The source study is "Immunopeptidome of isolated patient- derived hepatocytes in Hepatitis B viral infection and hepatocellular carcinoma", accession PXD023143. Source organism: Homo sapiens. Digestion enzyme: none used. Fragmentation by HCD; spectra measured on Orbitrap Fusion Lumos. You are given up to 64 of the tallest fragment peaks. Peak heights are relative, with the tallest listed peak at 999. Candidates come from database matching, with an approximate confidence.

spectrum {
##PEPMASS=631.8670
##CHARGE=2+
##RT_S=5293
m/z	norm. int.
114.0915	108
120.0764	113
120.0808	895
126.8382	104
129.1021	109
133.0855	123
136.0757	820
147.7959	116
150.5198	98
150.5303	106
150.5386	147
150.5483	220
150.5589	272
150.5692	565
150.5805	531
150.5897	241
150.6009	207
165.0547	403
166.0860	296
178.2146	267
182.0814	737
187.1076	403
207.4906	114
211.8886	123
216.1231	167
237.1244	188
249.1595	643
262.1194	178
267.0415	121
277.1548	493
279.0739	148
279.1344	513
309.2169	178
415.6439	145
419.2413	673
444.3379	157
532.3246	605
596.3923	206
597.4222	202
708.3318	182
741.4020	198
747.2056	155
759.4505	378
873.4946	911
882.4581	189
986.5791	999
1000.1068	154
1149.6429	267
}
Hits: {"IYLNNIIPRF": "99%"}
PTMs: none
Error: +0.9 ppm
Explained intensity: 46%
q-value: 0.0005
Precursor neutral mass: 1261.719 Da
Stretches of unproven order: N5-I6, P8-R9
Assignments:
- 120.0808: F immonium
- 136.0757: Y immonium
- 166.0860: y1
- 249.1595: a2
- 277.1548: b2
- 419.2413: y3
- 532.3246: y4
- 759.4505: y6
- 873.4946: y7
- 986.5791: y8
- 1149.6429: y9